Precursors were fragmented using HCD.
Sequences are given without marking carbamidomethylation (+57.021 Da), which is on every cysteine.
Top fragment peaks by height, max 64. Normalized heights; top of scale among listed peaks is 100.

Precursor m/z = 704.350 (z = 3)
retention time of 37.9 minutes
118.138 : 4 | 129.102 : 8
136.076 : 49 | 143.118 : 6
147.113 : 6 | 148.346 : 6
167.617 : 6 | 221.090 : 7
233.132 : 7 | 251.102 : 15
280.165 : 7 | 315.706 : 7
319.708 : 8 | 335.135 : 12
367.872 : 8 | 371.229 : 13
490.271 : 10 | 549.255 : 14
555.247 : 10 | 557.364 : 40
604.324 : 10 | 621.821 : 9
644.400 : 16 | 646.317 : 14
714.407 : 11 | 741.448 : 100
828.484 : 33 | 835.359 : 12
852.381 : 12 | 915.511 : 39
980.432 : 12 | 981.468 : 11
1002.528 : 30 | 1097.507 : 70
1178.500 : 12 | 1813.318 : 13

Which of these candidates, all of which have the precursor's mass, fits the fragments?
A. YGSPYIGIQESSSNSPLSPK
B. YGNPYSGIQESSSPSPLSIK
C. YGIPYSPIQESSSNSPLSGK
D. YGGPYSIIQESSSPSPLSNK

YGNPYSGIQESSSPSPLSIK, choice B.

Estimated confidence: 0.99
Ion assignments:
129.102	y1-H2O
136.076	imm(Y)
147.113	y1
221.090	b2
251.102	internal YS
335.135	b3
371.229	y7++
557.364	y5
621.821	y12-NH3++
644.400	y6
646.317	internal PYSGIQ
741.448	y7
828.484	y8
835.359	b8-NH3
852.381	b8
915.511	y9
980.432	b9
1002.528	y10
1178.500	b11-H2O